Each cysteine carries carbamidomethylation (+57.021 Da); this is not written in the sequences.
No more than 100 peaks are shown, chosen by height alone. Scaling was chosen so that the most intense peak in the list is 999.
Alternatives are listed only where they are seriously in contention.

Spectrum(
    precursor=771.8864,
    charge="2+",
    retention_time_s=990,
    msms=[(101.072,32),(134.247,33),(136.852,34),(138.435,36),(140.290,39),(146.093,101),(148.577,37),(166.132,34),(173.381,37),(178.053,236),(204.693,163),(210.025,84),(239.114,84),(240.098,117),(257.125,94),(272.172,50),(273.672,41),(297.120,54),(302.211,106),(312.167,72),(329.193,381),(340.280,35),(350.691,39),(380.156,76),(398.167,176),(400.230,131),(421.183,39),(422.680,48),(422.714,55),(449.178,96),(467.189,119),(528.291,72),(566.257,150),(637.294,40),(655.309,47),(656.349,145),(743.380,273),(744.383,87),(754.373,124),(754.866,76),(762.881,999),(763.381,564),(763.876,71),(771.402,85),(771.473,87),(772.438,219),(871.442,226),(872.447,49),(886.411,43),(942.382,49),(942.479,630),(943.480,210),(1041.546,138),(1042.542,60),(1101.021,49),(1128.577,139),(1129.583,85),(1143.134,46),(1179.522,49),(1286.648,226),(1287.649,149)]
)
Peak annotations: a(1) 101.072 | b(2)-18 239.114 | b(2)-17 240.098 | b(2) 257.125 | b(3)-17 297.120 | y(3)-17 312.167 | y(3) 329.193 | b(4)-17 398.167 | y(4) 400.230 | y(5) 528.291 | b(7)-17 655.309 | y(7) 656.349 | y(8) 743.380 | y(8) M+1 744.383 | precursor-18^2 762.881 | precursor-18^2 M+1 763.381 | precursor-18^2 M+2 763.876 | y(9) 871.442 | y(9) M+1 872.447 | y(10) 942.479 | y(10) M+1 943.480 | y(11) 1041.546 | y(11) M+1 1042.542 | y(12) 1128.577 | y(12) M+1 1129.583 | y(14) 1286.648 | y(14) M+1 1287.649
Putative IDs:
1. QQGTSVAQSGAQAPGR	high
Modifications: none; Elemental formula: C61H103N23O24; Error: +2.3 ppm; Matched intensity: 68%; Bonds covered: 10 of 15; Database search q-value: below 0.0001; Observed mass: 1541.758 Da; Stretches of unproven order: G3-T4, G10-A11, P14-R16

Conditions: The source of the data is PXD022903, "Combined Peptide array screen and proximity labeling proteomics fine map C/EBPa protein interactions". Sampled organism(s): Homo sapiens. NB4 cells grown with 1 mM biotin and doxycycline for 24 h, RIPA lysis, neutravidin-agarose pulldown, LysC/trypsin digestion, C18 stage tips; Easy-nLC1200, 2 h C18 gradient, Q Exactive HF-X, DDA top20, label-free quantification. The sample: strain: NB4; material: cells; extract: neutravidin pulldown of biotinylated proteins; method: BioID, label-free DDA, Q Exactive HF-X. The proteins were cleaved with trypsin. Precursors were fragmented using HCD.